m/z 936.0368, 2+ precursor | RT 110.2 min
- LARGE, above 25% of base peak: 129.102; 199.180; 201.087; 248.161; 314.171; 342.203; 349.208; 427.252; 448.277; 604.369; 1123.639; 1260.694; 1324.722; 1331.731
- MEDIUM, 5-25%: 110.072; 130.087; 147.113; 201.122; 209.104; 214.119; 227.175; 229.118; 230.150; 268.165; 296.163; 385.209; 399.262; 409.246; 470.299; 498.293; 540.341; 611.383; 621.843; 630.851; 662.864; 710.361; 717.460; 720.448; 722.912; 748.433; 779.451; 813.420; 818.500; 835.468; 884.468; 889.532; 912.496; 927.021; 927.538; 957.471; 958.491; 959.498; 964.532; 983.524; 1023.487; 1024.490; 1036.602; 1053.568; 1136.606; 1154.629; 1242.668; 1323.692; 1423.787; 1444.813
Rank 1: EAIILAHSFATLGVVTTK - confident, 99%
Calculated monoisotopic mass: 1870.0564 Da; Precursor mass error: +1.4 ppm; Explained intensity: 79%; Bonds covered: 16 of 17; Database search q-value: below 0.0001
What each peak is: 110.072 immonium H | 129.102 y1-H2O | 130.087 y1-NH3 | 147.113 y1 | 199.180 internal-II-CO | 201.087 b2 | 201.122 internal-VT | 209.104 internal-AH | 227.175 internal-II | 230.150 y2-H2O | 248.161 y2 | 296.163 b3-H2O | 314.171 b3 | 349.208 y3 | 399.262 a4 | 409.246 b4-H2O | 427.252 b4 | 448.277 y4 | 540.341 b5 | 604.369 y6 | 611.383 b6 | 621.843 y12-H2O++ | 630.851 y12++ | 662.864 b13++ | 717.460 y7 | 722.912 y14++ | 748.433 b7 | 779.451 y15++ | 818.500 y8 | 835.468 b8 | 889.532 y9 | 927.021 precursor-H2O++ | 964.532 b9-H2O | 1036.602 y10 | 1053.568 b10 | 1123.639 y11 | 1136.606 b11-H2O | 1154.629 b11 | 1242.668 y12-H2O | 1260.694 y12 | 1324.722 b13 | 1331.731 y13 | 1423.787 b14 | 1444.813 y14

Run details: Sample: Helicobacter cinaedi CCUG 18818 = ATCC BAA-847. Sample details: strain: ATCC BAA-847. Digestion enzyme: trypsin. The instrument used was Q Exactive HF.